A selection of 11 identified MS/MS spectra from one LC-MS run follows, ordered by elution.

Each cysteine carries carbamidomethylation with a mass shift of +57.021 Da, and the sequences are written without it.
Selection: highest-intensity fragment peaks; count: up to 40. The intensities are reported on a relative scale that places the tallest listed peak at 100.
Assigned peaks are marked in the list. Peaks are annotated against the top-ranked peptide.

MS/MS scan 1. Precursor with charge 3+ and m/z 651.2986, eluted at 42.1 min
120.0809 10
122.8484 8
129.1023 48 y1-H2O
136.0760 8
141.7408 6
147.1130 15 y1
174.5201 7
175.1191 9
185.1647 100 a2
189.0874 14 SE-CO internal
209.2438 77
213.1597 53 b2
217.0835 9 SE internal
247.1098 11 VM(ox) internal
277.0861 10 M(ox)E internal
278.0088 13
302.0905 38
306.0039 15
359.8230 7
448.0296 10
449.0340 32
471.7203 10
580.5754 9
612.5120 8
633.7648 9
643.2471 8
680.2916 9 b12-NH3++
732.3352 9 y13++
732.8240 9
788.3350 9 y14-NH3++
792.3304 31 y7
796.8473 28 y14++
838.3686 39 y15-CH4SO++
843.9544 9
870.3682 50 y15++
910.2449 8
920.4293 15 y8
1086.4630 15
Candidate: IVM(ox)EEEDAVKSEEENGK
ID confidence: 0.90
Precursor mass error: +0.6 ppm | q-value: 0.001

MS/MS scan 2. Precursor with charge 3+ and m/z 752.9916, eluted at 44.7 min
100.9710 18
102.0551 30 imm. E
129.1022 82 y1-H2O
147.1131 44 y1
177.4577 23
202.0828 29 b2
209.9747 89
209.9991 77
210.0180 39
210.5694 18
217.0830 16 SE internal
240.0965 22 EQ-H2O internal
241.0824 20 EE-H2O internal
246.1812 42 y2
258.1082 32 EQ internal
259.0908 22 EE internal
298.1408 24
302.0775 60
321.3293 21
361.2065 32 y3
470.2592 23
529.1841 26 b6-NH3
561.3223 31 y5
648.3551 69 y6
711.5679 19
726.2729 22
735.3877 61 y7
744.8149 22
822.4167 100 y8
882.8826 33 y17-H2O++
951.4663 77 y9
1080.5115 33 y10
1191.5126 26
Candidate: SNSDAASESAEQEESSSSIDVK
ID confidence: 0.90
Precursor mass error: +0.7 ppm | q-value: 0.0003

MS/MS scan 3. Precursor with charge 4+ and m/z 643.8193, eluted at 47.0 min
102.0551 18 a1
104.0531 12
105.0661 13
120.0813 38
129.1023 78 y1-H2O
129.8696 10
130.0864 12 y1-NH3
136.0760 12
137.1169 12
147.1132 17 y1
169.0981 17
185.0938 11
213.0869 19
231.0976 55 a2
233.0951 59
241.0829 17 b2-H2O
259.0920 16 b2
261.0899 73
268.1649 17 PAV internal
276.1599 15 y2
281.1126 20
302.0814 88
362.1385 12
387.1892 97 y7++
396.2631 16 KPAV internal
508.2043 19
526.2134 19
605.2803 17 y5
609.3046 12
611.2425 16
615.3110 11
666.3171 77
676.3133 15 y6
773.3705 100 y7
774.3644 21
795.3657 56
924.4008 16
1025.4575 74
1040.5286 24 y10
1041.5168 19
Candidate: EETTTEVKVEEEKPAVPAAEEEK
ID confidence: 0.90
Precursor mass error: +1.6 ppm | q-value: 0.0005

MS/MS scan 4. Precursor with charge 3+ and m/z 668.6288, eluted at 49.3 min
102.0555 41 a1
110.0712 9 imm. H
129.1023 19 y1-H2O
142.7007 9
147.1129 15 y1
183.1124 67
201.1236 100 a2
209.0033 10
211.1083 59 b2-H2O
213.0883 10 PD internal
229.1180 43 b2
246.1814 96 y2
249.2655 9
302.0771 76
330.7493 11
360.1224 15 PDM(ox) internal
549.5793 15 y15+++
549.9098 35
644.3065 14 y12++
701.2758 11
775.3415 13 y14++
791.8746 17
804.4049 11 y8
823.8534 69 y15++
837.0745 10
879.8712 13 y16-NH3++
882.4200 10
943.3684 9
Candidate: EVEPDM(ox)VCSHGADLSDVK
ID confidence: 0.90
Precursor mass error: +1.7 ppm | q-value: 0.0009

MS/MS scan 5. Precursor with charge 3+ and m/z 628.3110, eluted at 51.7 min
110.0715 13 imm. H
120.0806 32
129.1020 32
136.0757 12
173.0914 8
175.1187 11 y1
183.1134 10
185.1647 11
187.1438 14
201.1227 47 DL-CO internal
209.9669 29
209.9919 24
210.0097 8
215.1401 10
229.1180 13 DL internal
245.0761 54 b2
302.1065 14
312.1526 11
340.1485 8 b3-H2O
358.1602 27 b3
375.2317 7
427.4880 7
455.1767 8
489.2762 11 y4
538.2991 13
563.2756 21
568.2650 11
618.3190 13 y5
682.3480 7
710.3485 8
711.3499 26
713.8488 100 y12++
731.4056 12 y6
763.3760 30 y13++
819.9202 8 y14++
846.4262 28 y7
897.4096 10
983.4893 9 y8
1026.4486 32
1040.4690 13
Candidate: EDLVGEKEHDLEVQSR
ID confidence: 0.99
Precursor mass error: +2.3 ppm | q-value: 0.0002

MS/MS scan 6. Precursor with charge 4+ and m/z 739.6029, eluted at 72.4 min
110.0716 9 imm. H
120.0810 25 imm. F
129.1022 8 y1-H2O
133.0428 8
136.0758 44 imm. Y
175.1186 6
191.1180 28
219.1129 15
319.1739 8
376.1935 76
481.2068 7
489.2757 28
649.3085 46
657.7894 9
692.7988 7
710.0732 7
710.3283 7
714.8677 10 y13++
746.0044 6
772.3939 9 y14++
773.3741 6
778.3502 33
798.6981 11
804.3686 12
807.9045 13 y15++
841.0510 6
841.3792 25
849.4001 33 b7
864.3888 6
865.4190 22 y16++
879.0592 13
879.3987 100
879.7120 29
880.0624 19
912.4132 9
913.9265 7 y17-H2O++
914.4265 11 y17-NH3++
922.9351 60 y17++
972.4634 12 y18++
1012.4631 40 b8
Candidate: KLETFDDYVDDADNSTHNVTADKLTK
ID confidence: 0.90
Precursor mass error: +1.5 ppm | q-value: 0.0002

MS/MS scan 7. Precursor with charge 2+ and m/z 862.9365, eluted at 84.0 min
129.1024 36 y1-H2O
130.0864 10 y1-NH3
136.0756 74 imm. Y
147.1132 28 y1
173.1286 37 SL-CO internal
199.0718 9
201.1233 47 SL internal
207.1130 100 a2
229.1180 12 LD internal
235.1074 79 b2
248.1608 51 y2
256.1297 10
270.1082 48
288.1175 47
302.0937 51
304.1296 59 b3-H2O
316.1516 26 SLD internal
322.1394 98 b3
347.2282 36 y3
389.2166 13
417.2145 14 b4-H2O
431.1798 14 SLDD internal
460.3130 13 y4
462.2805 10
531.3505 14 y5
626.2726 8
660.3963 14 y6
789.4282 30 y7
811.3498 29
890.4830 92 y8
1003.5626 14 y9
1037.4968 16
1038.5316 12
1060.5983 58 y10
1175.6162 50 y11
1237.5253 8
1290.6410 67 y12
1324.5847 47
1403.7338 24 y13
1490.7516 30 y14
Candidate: AYSLDDGLTEEALVTK
ID confidence: 0.99
Precursor mass error: +4.0 ppm | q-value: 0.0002

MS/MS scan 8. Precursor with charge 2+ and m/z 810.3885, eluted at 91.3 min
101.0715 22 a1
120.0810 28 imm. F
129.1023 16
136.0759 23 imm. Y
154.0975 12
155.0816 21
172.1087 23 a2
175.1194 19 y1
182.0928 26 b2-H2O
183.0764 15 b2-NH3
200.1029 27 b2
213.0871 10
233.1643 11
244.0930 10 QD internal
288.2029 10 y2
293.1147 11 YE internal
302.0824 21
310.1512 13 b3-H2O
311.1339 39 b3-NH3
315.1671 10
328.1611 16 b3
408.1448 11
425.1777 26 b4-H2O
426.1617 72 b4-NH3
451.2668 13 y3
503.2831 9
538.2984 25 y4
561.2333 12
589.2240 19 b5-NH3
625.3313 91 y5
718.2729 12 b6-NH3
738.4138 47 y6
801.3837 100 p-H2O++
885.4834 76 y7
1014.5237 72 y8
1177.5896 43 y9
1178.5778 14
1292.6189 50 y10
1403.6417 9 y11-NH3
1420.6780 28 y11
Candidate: QAQDYEFISSYLR
ID confidence: 0.99
Precursor mass error: -0.2 ppm | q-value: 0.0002

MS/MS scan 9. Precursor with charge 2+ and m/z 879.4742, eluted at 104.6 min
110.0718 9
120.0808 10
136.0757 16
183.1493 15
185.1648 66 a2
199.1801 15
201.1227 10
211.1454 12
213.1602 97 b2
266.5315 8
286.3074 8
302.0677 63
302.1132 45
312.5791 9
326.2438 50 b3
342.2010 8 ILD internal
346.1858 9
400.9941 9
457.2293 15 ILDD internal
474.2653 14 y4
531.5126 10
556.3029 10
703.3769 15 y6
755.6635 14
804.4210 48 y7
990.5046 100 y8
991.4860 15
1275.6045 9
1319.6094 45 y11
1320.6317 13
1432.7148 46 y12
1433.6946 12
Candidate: LVILDDVWTTQALDR
ID confidence: 0.99
Precursor mass error: -1.2 ppm | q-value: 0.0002

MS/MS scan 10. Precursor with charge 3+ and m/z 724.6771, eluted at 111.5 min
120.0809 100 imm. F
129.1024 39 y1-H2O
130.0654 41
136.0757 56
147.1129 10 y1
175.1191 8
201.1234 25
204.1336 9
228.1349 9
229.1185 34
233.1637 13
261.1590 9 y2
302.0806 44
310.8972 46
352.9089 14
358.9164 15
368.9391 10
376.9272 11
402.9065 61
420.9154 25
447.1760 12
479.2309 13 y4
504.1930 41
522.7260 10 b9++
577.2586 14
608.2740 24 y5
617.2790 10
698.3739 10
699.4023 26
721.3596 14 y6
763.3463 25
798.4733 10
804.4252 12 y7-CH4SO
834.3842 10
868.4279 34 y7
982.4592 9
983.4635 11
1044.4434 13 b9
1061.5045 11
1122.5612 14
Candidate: IHM(ox)APFSDEFLFIEM(ox)ANK
ID confidence: 0.90
Precursor mass error: +1.3 ppm | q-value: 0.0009

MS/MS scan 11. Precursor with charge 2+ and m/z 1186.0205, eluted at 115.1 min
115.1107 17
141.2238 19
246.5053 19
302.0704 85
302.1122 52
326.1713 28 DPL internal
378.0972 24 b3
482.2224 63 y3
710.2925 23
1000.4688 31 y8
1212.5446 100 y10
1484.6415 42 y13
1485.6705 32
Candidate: DM(ox)DPLDALGTNPDSNFGIFCR
ID confidence: 0.90
Precursor mass error: +0.3 ppm | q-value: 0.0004

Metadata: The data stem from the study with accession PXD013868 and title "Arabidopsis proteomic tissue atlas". Sample from Arabidopsis thaliana. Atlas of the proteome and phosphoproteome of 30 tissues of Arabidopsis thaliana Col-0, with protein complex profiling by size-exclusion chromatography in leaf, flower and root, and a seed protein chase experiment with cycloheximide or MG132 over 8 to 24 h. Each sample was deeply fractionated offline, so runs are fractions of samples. Conditions of this sample: strain: Columbia-0; genotype: wild type. Proteolysis: trypsin. Which instrument and fragmentation? Q Exactive HF and HCD.